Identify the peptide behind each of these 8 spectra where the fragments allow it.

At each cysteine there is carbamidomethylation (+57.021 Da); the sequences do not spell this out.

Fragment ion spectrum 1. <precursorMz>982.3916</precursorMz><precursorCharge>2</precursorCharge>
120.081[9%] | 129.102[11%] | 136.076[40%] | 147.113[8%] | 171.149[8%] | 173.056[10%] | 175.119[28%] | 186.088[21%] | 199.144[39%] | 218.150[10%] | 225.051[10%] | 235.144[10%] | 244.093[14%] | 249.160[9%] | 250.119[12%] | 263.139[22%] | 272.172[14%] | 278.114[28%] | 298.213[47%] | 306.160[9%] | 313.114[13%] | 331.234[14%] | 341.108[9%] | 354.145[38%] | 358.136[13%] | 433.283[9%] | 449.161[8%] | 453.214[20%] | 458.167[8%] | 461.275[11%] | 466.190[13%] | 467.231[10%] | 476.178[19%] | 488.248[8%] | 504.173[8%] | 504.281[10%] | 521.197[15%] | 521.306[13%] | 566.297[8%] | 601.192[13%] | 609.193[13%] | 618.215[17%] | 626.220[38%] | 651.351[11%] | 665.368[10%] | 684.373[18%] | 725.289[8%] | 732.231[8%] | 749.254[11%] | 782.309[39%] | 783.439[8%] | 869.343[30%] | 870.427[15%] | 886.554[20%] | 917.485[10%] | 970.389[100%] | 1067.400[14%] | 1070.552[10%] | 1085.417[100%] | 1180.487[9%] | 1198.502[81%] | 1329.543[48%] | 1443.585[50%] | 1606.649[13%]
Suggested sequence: GDANYNMLDTSGVCCMR (99%)
Marked peaks:
136.076	immonium Y
173.056	b2
175.119	y1
186.088	AN internal
244.093	b3
250.119	NY-CO internal
278.114	NY internal
306.160	y2
341.108	b4-NH3
358.136	b4
449.161	y3-NH3
466.190	y3
504.173	b5-NH3
521.197	b5
609.193	y4-NH3
618.215	b6-NH3
626.220	y4
725.289	y5
749.254	b7-NH3
782.309	y6
869.343	y7
970.389	y8
1067.400	y9-H2O
1085.417	y9
1180.487	y10-H2O
1198.502	y10
1329.543	y11
1443.585	y12
1606.649	y13

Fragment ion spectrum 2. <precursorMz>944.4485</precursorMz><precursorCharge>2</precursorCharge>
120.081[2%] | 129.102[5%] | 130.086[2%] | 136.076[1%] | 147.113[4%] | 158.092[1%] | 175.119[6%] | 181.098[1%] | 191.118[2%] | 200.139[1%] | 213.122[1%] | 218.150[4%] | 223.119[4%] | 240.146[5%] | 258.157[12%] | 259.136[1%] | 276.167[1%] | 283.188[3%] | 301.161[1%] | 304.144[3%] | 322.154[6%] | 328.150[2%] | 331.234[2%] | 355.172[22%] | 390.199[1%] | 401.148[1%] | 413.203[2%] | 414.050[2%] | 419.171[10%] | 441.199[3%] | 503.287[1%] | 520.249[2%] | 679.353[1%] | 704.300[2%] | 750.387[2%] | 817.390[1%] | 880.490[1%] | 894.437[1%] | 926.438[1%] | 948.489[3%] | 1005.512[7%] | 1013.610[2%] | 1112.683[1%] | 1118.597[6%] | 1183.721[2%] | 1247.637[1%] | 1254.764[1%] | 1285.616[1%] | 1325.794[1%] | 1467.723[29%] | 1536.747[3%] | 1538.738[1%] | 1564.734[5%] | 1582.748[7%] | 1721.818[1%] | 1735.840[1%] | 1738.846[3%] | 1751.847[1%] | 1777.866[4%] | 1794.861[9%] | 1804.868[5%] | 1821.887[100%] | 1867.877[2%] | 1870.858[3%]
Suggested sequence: M[Oxidation]RN[Deamidated]GYELGPTAAANFTR at M+2 (90%)
Marked peaks:
120.081	immonium F
136.076	immonium Y
158.092	y1-NH3
175.119	y1
240.146	b2-CH4SO
258.157	y2-H2O
276.167	y2
304.144	b2
355.172	b3-CH4SO
419.171	b3
520.249	y4-NH3
679.353	y6
704.300	b6-CH4SO
750.387	y7
948.489	y9
1005.512	y10
1118.597	y11
1247.637	y12
1285.616	b13-CH4SO
1467.723	y14
1564.734	y15-H2O
1582.748	y15
1721.818	y16-NH3
1738.846	y16

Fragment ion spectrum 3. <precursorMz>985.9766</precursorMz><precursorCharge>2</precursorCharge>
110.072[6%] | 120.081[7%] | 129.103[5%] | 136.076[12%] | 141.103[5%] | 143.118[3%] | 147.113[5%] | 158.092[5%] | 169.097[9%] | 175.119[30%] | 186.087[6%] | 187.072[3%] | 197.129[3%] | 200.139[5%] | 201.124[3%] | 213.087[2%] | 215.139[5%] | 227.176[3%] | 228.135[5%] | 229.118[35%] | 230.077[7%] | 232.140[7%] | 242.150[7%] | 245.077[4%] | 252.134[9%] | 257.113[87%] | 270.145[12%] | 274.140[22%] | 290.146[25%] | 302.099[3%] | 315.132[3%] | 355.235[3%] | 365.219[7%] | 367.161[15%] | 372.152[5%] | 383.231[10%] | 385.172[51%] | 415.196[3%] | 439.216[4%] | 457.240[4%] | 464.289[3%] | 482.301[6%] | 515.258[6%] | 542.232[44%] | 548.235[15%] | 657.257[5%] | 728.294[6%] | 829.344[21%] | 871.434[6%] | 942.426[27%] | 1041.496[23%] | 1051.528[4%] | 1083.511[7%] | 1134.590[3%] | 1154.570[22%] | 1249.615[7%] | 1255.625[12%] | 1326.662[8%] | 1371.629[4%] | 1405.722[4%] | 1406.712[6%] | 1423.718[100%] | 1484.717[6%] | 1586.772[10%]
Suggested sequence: [Formyl]-DIQYPATLVLTADHDDR (80%)
Marked peaks:
110.072	immonium H
136.076	immonium Y
141.103	PA-CO internal
158.092	y1-NH3
169.097	PA internal
175.119	y1
187.072	AD internal
197.129	TL-H2O internal
215.139	TL internal
229.118	a2
242.150	IQ internal
252.134	PAT-H2O internal
257.113	b2
270.145	PAT internal
290.146	y2
367.161	b3-H2O
383.231	PATL internal
385.172	b3
482.301	PATLV internal
542.232	y4
548.235	b4
657.257	y5
728.294	y6
829.344	y7
942.426	y8
1041.496	y9
1154.570	y10
1255.625	y11
1326.662	y12
1423.718	y13
1586.772	y14

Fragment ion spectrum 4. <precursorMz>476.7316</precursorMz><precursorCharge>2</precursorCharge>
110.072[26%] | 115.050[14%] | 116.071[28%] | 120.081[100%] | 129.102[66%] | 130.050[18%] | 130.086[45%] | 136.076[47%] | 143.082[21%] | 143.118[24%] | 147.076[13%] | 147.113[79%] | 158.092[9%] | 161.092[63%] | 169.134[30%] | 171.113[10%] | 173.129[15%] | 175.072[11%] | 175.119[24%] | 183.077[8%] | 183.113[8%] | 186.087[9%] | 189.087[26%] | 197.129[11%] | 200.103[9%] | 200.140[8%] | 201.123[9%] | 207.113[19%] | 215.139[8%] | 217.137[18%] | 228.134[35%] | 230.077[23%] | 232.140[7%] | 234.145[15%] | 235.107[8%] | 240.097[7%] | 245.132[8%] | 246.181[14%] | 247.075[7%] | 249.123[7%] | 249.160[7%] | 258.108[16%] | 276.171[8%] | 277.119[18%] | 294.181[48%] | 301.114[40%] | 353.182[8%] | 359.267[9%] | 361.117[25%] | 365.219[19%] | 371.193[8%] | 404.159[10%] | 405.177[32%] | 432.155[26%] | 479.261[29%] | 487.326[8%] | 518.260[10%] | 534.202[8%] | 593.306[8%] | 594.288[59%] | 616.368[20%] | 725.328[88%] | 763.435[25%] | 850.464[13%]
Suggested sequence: GGLMDNAFK (99%)
Marked peaks:
115.050	b2
120.081	immonium F
129.102	y1-H2O
130.086	y1-NH3
147.113	y1
200.140	a3
228.134	b3
276.171	y2-H2O
294.181	y2
301.114	DNA internal
361.117	MDN internal
365.219	y3
432.155	MDNA internal
479.261	y4
594.288	y5
725.328	y6

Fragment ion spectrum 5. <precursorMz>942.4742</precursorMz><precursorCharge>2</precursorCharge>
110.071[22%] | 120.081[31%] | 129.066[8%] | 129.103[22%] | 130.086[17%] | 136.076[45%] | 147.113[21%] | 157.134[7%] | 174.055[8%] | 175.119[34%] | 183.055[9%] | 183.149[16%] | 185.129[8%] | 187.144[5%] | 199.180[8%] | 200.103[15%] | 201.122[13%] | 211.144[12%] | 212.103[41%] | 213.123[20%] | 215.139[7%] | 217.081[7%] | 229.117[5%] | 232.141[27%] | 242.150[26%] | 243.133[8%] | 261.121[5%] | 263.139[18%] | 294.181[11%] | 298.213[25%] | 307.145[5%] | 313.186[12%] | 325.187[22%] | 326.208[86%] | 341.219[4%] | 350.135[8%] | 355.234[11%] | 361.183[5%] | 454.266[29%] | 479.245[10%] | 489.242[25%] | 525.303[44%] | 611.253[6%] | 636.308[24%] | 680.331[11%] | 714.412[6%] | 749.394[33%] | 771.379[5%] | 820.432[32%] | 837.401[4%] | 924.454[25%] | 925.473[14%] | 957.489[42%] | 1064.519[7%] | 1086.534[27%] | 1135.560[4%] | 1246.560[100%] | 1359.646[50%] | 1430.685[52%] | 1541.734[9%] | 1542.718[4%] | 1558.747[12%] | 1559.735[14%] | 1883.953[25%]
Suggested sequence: [Formyl]-ALIQAICEHALFGAEGR (90%)
Marked peaks:
110.071	immonium H
120.081	immonium F
129.066	GA internal
175.119	y1
185.129	a2
200.103	QA internal
213.123	b2
232.141	y2
242.150	IQ internal
298.213	a3
313.186	IQA internal
326.208	b3
355.234	LIQ internal
361.183	y3
454.266	b4
479.245	y9++
489.242	y5
525.303	b5
636.308	y6
680.331	y12++
749.394	y7
820.432	y8
957.489	y9
1064.519	b9
1086.534	y10
1135.560	b10
1246.560	y11
1359.646	y12
1430.685	y13
1558.747	y14
1883.953	p

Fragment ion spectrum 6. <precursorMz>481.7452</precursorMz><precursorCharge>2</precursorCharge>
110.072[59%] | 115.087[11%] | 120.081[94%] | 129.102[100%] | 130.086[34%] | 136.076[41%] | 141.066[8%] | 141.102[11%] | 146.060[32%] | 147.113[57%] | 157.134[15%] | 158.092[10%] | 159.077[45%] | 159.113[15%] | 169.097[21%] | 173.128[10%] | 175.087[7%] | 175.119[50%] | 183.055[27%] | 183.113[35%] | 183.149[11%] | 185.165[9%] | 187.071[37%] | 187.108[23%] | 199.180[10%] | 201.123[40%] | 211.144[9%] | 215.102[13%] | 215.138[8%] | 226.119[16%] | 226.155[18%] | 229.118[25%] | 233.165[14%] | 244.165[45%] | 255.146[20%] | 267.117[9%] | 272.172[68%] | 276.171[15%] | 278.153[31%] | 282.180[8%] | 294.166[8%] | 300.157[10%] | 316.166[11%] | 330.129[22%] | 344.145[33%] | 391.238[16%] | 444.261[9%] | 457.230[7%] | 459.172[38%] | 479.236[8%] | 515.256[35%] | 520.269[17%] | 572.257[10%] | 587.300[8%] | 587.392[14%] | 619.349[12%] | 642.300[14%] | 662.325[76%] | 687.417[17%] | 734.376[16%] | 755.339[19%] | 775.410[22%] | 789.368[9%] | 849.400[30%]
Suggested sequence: DALFNEPR at M+1 (90%)
Marked peaks:
120.081	immonium F
158.092	y1-NH3
159.077	a2
175.119	y1
187.071	b2
255.146	y2-NH3
272.172	y2
300.157	b3
515.256	y4
662.325	y5
775.410	y6

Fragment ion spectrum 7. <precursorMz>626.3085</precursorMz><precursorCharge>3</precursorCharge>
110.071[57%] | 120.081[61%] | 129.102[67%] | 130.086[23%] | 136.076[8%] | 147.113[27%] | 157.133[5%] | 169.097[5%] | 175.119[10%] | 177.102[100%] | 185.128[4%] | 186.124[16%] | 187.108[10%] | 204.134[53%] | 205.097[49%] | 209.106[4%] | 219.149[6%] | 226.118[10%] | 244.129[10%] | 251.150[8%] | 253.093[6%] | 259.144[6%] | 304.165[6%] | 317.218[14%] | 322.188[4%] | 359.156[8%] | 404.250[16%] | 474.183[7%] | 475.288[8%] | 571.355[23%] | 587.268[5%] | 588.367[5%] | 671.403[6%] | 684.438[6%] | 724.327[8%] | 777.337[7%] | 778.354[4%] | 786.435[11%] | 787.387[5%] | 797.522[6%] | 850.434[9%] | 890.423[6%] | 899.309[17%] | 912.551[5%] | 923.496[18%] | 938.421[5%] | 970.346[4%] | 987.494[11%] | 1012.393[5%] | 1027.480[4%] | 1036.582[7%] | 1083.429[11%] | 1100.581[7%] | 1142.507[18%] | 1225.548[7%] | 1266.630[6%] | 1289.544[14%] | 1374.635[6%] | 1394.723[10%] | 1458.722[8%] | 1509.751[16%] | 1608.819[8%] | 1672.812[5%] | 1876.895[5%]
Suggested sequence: GFVDKDDLHDM[Oxidation]LASLGK (99%)
Marked peaks:
110.071	immonium H
120.081	immonium F
129.102	y1-H2O
130.086	y1-NH3
147.113	y1
157.133	LA-CO internal
177.102	a2
185.128	LA internal
186.124	y2-H2O
187.108	y2-NH3
204.134	y2
205.097	b2
244.129	DK internal
251.150	LH internal
253.093	HD internal
304.165	b3
317.218	y3
359.156	DKD internal
404.250	y4
474.183	DKDD internal
475.288	y5
588.367	y6
777.337	b7
786.435	y8-CH4SO
787.387	y14++
850.434	y8
890.423	b8
923.496	y9-CH4SO
987.494	y9
1027.480	b9
1036.582	y10-CH4SO
1100.581	y10
1142.507	b10
1225.548	b11-CH4SO
1266.630	y12-CH4SO
1289.544	b11
1394.723	y13-CH4SO
1458.722	y13
1509.751	y14-CH4SO
1608.819	y15-CH4SO
1672.812	y15

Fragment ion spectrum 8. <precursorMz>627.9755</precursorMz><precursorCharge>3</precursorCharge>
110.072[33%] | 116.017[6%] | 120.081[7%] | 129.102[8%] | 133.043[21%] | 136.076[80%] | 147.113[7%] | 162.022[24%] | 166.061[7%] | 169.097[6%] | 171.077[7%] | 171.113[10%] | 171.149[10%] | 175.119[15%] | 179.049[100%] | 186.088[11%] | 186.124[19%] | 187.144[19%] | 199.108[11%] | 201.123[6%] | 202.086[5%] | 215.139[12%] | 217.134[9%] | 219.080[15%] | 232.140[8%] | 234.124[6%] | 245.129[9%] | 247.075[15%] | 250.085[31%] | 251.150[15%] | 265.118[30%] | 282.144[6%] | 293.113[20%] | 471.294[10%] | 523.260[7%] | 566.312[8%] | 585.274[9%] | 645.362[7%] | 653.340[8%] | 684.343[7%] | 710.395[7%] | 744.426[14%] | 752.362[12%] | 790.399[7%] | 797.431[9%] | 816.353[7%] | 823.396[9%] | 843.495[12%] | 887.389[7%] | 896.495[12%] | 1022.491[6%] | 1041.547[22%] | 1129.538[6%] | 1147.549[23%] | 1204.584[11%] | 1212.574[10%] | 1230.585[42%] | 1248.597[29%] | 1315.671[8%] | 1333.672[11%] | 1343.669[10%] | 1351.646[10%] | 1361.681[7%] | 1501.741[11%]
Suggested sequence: ANVHTLTGHTDTIASLAC (90%)
Marked peaks:
110.072	immonium H
133.043	immonium C(cam)
179.049	y1
186.088	b2
250.085	y2
523.260	b5
1129.538	b11-H2O
1147.549	b11
1230.585	b12-H2O
1248.597	b12
1343.669	b13-H2O
1361.681	b13
1501.741	b15-H2O

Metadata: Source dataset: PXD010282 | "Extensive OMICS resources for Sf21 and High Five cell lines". The study's record names Spodoptera frugiperda and Trichoplusia ni. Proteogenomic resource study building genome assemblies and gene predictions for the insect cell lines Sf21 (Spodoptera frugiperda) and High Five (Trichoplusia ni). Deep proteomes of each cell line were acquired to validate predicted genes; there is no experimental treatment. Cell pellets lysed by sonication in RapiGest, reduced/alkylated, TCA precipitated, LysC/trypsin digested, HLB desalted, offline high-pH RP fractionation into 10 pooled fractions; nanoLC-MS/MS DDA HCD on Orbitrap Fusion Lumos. The digesting enzyme was trypsin. Multiply charged fragments may be listed at their singly charged m/z, since the data were charge-deconvoluted.